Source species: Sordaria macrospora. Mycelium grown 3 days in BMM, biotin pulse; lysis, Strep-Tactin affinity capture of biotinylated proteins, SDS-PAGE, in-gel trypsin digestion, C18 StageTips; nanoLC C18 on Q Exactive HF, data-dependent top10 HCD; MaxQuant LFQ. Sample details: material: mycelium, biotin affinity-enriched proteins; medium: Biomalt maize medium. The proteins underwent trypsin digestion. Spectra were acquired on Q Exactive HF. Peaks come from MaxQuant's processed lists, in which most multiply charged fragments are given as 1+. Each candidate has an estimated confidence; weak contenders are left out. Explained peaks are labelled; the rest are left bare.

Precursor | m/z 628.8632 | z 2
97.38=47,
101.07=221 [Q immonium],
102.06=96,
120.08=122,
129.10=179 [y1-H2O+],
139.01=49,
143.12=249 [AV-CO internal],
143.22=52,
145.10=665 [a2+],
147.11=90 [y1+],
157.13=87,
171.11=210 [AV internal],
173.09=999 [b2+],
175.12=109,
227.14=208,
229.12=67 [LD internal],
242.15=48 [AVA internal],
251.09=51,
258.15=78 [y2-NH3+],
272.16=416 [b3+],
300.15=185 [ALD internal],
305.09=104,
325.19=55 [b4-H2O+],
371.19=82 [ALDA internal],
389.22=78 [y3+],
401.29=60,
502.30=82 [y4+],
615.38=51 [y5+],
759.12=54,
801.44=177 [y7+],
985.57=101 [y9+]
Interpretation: TAVALDAILNQK (confidence 99%)
Modifications: none; Chemical formula: C55H97N15O18; Mass error: -1.4 ppm; Intensity explained: 80%; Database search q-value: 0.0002; Protein match: ATP synthase subunit alpha (SMACR_05959, A0A8S8ZW40); Residues: 217-228; Precursor neutral mass: 1255.712 Da; Residues the ladder does not order: T1-A2, A4-L5, D6-A7, N10-Q11